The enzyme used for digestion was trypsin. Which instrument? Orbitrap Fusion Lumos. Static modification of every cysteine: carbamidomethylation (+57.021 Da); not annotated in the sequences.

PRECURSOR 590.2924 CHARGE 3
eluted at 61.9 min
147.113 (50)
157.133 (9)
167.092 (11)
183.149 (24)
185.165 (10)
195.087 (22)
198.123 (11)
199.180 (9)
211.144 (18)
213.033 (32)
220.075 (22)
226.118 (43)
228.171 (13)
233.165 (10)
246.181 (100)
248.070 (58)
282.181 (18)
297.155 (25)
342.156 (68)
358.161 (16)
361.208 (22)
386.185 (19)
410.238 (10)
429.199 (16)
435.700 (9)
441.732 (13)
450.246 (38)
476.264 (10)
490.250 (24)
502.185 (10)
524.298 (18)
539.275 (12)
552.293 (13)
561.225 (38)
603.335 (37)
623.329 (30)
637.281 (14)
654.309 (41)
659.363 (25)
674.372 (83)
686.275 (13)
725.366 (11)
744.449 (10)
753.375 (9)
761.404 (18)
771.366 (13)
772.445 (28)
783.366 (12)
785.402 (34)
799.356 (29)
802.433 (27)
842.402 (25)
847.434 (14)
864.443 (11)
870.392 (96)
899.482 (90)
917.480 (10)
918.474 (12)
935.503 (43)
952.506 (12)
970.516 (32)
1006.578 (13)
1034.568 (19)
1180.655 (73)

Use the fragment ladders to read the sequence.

Neutral precursor mass: 1767.855 Da, from m/z 590.2924 at charge 3+.

Reading from the C-terminal end, the y series starts at water plus a proton (19.018):
y1 147.113: +128.095 = K
y2 246.181: +99.068 = V
y3 361.208: +115.027 = D
y4 490.250: +129.042 = E
y5 603.335: +113.085 = L/I
y6 674.372: +71.037 = A
y7 802.433: +128.061 = Q
y8 899.482: +97.049 = P
y9 970.516: +71.034 = A
y11 1180.655: +210.139 = a gap that may be L/I + P (this step gives no order)
Between the last y ion and the whole peptide (MH+): 588.21 = residues not identified by this step

Start at 1.007 (a proton) and follow the b series from the N-terminus:
b2 248.070: +247.063 = a gap that may be C(+57.02) + S (this step gives no order)
b ion 686.275: +438.205 = residues not identified by this step
b ion 799.356: +113.081 = L/I
b ion 870.392: +71.036 = A

Between the cleavages of b 248.070 and y 1180.655, by the precursor mass: 341.14 = residues not identified by this step
Between the cleavages of b 686.275 and y 1180.655, by the precursor mass: 97.06 = P

Sequence with mass gaps: [247.063 Da][341.14 Da]PLAPQALEDVK. L stands for leucine or isoleucine, which have the same mass.

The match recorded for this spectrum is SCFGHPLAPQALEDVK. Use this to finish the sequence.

- SC[+57.0215]: calculated 247.063, observed 247.063
- FGH: calculated 341.149, observed 341.14
The peptide's calculated mass is 1767.861 Da.

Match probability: 99%
Explained peaks: 147.113 y1 | 246.181 y2 | 361.208 y3 | 490.250 y4 | 603.335 y5 | 674.372 y6 | 802.433 y7 | 899.482 y8 | 450.246 y8²⁺ | 970.516 y9 | 1180.655 y11 | 659.363 y12²⁺ | 761.404 y14²⁺ | 248.070 b2 | 686.275 b6 | 799.356 b7 | 870.392 b8 | 435.700 b8²⁺ | 228.171 y2-H2O | 785.402 y7-NH3 | 441.732 y8-NH3²⁺ | 952.506 y9-H2O | 220.075 a2 | 771.366 a7 | 842.402 a8 | 167.092 GH-CO internal | 183.149 PL-CO internal | 195.087 GH internal | 198.123 PQ-CO internal | 211.144 PL internal | 226.118 PQ internal | 282.181 PLA internal | 297.155 APQ internal | 342.156 FGH internal | 358.161 LED internal | 410.238 LAPQ internal | 429.199 ALED internal | 502.185 CFGH internal | 654.309 PQALED internal